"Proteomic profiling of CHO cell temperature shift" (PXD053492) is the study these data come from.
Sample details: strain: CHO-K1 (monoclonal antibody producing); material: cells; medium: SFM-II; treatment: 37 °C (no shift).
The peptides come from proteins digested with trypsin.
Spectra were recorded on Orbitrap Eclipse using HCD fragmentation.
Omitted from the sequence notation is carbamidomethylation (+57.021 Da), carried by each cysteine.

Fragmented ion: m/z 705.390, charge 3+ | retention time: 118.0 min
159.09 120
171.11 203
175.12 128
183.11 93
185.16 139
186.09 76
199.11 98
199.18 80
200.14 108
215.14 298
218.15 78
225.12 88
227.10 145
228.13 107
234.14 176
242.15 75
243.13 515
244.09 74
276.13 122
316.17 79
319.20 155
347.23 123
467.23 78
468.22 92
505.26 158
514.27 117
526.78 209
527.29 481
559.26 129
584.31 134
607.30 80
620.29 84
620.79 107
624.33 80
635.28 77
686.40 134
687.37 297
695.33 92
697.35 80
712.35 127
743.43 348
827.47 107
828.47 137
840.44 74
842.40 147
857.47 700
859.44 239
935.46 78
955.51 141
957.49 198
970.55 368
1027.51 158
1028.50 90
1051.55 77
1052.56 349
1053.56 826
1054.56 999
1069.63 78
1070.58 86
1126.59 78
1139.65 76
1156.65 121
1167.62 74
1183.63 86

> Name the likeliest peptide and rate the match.
AVANEVGAFVSVINGPEIISK [99%]

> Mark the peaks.
234.14: y2, 347.23: y3, 686.40: y6, 743.43: y7, 857.47: y8, 970.55: y9, 1069.63: y10, 1156.65: y11, 171.11: b2, 242.15: b3, 584.31: b6, 712.35: b8, 859.44: b9, 840.44: y8-NH3, 695.33: b8-NH3, 842.40: b9-NH3, 1027.51: b11-H2O, 1028.50: b11-NH3, 1126.59: b12-H2O, 228.13: VGA internal, 276.13: GAF internal

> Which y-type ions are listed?
y2, y3, y6, y7, y8, y9, y10 and y11.

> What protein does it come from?
ATPase family gene 2 protein homolog A (Spata5, G3HTL1), residues 406 to 426; it is shared, with other genes numbering 1.

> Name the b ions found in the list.
b2, b3, b6, b8 and b9.